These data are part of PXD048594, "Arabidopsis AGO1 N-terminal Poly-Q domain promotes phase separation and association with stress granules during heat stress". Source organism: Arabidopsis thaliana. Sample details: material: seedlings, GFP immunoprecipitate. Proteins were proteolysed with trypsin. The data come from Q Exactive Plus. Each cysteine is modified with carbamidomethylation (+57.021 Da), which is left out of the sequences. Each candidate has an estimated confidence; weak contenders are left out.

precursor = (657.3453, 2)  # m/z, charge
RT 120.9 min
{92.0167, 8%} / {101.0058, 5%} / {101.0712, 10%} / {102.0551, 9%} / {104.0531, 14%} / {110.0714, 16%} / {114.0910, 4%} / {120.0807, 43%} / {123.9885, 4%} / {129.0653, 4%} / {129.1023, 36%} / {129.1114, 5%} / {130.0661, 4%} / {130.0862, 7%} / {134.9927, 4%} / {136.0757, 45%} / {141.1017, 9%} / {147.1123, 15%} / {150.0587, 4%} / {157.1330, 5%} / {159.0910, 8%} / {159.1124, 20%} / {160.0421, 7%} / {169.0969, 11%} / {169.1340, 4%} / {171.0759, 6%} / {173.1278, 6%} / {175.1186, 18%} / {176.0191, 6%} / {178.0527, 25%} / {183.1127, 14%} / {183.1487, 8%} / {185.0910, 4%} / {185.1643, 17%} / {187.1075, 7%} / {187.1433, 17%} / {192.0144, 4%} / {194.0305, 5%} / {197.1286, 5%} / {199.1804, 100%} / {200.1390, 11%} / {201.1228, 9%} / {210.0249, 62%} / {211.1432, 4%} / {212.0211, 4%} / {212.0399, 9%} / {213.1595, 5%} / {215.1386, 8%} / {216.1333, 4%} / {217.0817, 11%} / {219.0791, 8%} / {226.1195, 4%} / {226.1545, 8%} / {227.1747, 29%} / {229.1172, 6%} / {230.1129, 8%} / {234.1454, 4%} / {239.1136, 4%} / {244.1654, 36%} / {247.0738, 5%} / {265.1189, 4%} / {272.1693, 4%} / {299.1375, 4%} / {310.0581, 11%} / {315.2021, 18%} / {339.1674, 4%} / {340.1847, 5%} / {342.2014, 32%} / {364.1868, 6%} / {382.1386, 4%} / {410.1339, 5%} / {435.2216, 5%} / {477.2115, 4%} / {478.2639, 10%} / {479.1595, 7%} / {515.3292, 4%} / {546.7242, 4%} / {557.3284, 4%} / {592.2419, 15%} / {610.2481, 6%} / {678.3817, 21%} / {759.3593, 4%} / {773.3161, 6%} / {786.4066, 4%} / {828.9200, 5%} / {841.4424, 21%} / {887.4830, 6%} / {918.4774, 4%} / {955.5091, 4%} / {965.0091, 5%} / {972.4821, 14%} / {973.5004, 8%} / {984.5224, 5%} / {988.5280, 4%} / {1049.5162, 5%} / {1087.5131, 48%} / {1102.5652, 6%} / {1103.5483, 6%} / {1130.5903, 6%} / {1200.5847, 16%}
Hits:
  ILDMYSLYAPK	99%
Mods: none | Formula: C62H96N12O17S | Monoisotopic mass: 1312.6737 Da | Matched intensity: 43% | Cleavages seen: 9 of 10 | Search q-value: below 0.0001
What each peak is:
104.0531 → imm. M
129.1023 → y1-H2O
130.0862 → y1-NH3
136.0757 → imm. Y
147.1123 → y1
199.1804 → a2
226.1545 → y2-H2O
227.1747 → b2
244.1654 → y2
315.2021 → y3
342.2014 → b3
364.1868 → internal YSL
382.1386 → internal MYS
410.1339 → internal DMY
435.2216 → internal SLYA
478.2639 → y4
678.3817 → y6
841.4424 → y7
972.4821 → y8
1087.5131 → y9
1200.5847 → y10